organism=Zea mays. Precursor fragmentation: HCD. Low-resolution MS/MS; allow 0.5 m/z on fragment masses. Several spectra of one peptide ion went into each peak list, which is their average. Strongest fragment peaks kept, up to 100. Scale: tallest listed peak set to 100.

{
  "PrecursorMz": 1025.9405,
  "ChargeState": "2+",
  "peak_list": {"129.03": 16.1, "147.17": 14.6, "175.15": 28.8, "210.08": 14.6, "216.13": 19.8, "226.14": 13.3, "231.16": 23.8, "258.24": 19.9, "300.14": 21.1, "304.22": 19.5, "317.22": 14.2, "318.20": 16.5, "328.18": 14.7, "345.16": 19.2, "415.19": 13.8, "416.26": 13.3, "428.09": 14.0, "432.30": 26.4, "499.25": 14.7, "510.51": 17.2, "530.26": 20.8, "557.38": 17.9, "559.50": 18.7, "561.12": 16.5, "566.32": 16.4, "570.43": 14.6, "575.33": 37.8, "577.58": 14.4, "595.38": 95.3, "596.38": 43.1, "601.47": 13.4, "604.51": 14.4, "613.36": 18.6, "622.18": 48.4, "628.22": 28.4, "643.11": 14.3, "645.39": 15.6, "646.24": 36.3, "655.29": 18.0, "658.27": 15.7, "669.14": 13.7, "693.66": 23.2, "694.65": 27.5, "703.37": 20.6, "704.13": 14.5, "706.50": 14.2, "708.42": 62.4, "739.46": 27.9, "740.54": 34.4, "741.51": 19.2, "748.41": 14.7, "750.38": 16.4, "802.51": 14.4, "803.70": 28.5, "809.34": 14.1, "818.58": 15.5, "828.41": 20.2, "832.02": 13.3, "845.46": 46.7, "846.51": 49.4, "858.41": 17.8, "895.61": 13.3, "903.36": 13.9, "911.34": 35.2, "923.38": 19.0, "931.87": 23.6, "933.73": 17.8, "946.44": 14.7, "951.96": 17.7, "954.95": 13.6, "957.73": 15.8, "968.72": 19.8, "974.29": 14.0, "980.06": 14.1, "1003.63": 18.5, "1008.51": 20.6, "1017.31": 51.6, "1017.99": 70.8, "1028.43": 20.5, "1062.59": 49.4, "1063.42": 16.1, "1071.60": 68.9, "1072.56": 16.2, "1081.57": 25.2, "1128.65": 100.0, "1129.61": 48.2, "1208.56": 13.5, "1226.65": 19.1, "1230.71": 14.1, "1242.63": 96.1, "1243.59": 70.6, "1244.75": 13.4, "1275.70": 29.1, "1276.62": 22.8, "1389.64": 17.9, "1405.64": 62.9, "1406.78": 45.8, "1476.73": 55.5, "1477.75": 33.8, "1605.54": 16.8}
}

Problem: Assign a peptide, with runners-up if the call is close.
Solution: DDSQEAYNGPEHIYQER
Conf.: 99%
Close rivals: none in contention

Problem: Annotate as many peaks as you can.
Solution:
y1 175.15
b2 231.16
b3-H2O 300.14
y2 304.22
b3 318.20
y3-NH3 415.19
b4-H2O 428.09
y3 432.30
b5 575.33
y4 595.38
y4 13C 596.38
y10++ 622.18
b6-H2O 628.22
b6 646.24
y11++ 703.37
y5 708.42
y13++ 803.70
b7 809.34
y6-NH3 828.41
y6 845.46
y15++ 911.34
b8 923.38
y16++ 968.72
p-H2O++ 1017.31
y8 1071.60
y8 13C 1072.56
y9 1128.65
y9 13C 1129.61
y10 1242.63
y10 13C 1243.59
y11 1405.64
y11 13C 1406.78
y12 1476.73
y12 13C 1477.75

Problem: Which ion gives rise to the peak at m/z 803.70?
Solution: Ion y13++ is the peak at m/z 803.70: the last 13 residues (EAYNGPEHIYQER), charge 2+.